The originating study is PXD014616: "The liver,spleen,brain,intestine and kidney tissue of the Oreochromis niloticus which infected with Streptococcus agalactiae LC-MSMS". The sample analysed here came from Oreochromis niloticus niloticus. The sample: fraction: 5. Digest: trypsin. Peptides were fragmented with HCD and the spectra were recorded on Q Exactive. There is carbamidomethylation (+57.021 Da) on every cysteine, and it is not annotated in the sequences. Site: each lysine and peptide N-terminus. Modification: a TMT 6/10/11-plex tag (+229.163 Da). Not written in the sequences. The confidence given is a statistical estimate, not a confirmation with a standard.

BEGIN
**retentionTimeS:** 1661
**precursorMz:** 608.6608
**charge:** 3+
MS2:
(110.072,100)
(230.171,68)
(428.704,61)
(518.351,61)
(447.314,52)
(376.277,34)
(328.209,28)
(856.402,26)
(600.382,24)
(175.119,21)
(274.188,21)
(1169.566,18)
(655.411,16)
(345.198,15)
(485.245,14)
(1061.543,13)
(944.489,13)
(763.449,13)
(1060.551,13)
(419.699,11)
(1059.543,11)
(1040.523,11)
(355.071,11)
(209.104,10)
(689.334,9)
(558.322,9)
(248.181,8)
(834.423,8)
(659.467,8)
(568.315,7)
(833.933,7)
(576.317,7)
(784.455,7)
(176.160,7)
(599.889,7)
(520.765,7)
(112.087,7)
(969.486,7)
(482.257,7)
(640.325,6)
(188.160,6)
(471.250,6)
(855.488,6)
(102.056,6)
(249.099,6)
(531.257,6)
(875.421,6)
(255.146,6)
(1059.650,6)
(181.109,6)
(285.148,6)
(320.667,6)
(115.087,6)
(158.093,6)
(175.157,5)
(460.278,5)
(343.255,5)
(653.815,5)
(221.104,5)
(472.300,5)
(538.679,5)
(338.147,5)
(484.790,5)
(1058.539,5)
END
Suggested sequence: DHSATDLAEHAAK, 0.99
Formula: C72[13C]8H128N20[15N]2O26
Theoretical neutral mass: 1822.9579 Da
Precursor error: +1.5 ppm
Matched intensity: 67%
Cleavages seen: 11 of 12
Taxon: Oreochromis niloticus
Measured neutral mass: 1822.961 Da
Labelled peaks:
- 102.056: imm E
- 110.072: imm H
- 181.109: HA-CO internal
- 209.104: HA internal
- 230.171: intact tag
- 285.148: b3++
- 320.667: b4++
- 328.209: y4++
- 338.147: AEH internal
- 345.198: b1
- 376.277: y1
- 419.699: b6-H2O++
- 428.704: b6++
- 447.314: y2
- 482.257: b2
- 484.790: y7++
- 485.245: b7++
- 518.351: y3
- 520.765: b8++
- 640.325: b4
- 653.815: b10++
- 655.411: y4
- 689.334: b11++
- 784.455: y5
- 855.488: y6
- 856.402: b6
- 969.486: b7
- 1040.523: b8
- 1169.566: b9